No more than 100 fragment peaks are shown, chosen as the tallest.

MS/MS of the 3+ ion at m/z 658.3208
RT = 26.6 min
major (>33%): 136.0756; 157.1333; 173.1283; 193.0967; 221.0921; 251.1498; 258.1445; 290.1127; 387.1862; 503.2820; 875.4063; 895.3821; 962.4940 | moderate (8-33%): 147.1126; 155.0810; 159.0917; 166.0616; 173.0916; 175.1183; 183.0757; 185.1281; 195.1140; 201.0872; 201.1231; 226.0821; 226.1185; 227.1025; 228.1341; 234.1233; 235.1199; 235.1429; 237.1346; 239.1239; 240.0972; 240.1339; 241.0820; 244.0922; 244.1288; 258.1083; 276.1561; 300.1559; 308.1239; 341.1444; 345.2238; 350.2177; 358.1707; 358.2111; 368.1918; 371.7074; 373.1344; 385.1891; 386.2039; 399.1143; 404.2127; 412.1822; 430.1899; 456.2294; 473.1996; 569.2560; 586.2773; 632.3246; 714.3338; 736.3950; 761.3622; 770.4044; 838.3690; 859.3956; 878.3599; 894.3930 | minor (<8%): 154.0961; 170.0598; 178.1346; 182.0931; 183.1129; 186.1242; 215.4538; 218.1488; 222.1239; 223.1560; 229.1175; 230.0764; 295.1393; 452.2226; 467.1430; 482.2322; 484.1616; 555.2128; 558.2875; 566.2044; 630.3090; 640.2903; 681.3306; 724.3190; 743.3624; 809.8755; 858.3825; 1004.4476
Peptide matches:
* ALDKNDLQAENEEVQEK, confident
Modified residues: none | Elemental formula: C81H133N23O34 | Monoisotopic mass: 1971.9385 Da | Mass error: +1.0 ppm | Share of listed intensity explained: 29% | Backbone bonds with an ion: 11 of 16 | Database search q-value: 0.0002 | Protein match: Uncharacterized protein (BG04_2976, A0A0B6AWX0) | Organism: Priestia megaterium | Measured neutral mass: 1971.941 Da | Order not shown by the fragments: A1-L2, K4-L7, Q8-A9
Ions assigned: {"y1": 147.1126, "a2": 157.1333, "b2": 185.1281, "y2-H2O": 258.1445, "y2": 276.1561, "b3": 300.1559, "internal-DKN": 358.1707, "internal-ENE": 373.1344, "y3-H2O": 386.2039, "y3-NH3": 387.1862, "y3": 404.2127, "internal-DKND": 473.1996, "y4": 503.2820, "y5": 632.3246, "b6-NH3": 640.2903, "y6-H2O": 743.3624, "y6": 761.3622, "b7": 770.4044, "y7-NH3": 858.3825, "y7": 875.4063, "y8": 1004.4476}

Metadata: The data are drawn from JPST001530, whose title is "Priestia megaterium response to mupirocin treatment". This one is from Priestia megaterium NBRC 15308 = ATCC 14581. Conditions of this sample: strain: NBRC 15308 (ATCC 14581). The protein sample was treated with trypsin for digestion. The peptides were measured on Q Exactive.